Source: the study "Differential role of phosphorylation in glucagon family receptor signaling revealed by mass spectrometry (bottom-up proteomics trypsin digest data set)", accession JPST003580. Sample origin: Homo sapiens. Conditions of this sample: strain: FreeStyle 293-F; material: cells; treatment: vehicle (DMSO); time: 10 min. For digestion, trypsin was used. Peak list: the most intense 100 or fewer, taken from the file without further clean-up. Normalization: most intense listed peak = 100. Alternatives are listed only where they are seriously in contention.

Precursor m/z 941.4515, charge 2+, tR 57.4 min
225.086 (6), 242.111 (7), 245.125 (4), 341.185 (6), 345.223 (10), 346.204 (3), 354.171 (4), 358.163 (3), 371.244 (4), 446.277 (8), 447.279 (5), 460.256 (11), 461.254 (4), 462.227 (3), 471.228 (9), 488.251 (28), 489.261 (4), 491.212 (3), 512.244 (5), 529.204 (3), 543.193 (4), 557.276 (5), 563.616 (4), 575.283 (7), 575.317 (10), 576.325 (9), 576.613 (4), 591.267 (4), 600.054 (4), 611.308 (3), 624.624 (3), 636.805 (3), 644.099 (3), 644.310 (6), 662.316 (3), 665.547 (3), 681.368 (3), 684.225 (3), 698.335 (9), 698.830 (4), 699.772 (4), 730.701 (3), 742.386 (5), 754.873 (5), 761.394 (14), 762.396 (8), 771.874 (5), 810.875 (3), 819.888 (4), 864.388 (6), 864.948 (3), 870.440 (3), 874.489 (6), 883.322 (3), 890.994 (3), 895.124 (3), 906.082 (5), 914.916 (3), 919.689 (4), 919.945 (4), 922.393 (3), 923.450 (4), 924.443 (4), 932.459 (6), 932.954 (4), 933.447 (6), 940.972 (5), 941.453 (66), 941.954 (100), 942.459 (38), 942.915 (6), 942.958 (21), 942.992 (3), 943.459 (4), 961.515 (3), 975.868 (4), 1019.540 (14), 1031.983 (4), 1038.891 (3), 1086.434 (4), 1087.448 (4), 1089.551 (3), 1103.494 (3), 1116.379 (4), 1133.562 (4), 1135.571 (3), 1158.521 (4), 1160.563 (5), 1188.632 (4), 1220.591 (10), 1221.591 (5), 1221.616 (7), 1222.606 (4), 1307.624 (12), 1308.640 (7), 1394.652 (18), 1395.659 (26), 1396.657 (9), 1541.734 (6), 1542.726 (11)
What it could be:
1. [Carbamidomethyl]-SPVFSSSDGSLWETVAR, 0.70
Observed mass: 1880.888 Da
What each peak is:
m/z 941.954: precursor^2 13C
m/z 941.453: precursor^2
m/z 942.459: precursor^2 13C2
m/z 488.251: b4
m/z 1395.659: y13 13C
m/z 942.958: precursor^2 13C3
m/z 1394.652: y13
m/z 761.394: y6
m/z 1307.624: y12
m/z 460.256: a4
m/z 575.317: y5
m/z 1220.591: y11
m/z 345.223: y3
m/z 1396.657: y13 13C2
m/z 762.396: y6 13C
m/z 446.277: y4
m/z 242.111: b2
m/z 575.283: b5
m/z 341.185: b3
m/z 874.489: y7
m/z 932.459: precursor-H2O^2
m/z 864.388: b8
m/z 644.310: b6-H2O
m/z 1541.734: y14
m/z 557.276: b5-H2O
m/z 1221.591: y11 13C
m/z 1133.562: y10
m/z 932.954: precursor-H2O^2 13C
m/z 1103.494: b11-H2O
m/z 961.515: y8
m/z 662.316: b6